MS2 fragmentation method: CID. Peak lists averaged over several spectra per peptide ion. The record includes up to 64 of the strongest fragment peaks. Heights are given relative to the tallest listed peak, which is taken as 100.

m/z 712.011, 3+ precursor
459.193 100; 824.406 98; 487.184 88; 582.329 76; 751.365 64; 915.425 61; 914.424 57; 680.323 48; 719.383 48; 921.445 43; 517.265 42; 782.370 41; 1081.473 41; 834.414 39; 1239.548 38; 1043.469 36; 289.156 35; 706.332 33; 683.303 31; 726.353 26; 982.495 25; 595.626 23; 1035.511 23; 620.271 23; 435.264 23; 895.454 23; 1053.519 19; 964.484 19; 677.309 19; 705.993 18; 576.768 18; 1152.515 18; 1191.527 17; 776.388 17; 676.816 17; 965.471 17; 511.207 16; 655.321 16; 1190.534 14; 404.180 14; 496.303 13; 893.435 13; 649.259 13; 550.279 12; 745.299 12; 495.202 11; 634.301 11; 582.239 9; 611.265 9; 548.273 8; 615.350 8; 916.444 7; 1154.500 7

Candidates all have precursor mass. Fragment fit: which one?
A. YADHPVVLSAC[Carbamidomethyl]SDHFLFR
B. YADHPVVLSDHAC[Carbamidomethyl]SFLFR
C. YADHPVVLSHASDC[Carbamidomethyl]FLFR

YADHPVVLSAC[Carbamidomethyl]SDHFLFR, option A. b and y ions matched in the spectrum: 19 for A, 14 for B and 14 for C.

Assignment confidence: 0.99
Matched peaks: 435.264 [y3], 459.193 [a4], 487.184 [b4], 496.303 [int PVVLS], 576.768 [y9(2+)], 582.329 [y4], 595.626 [y15(3+)], 611.265 [y10-18(2+)], 620.271 [y10(2+)], 676.816 [y11(2+)], 677.309 [y11(2+)+i], 683.303 [b6], 705.993 [parent-18(3+)], 706.332 [parent-17(3+)], 719.383 [y5], 726.353 [y12(2+)], 782.370 [b7], 824.406 [y14(2+)], 834.414 [y6], 895.454 [b8], 921.445 [y7], 964.484 [b9-18], 982.495 [b9], 1035.511 [b10-18], 1053.519 [b10], 1081.473 [y8], 1152.515 [y9], 1239.548 [y10]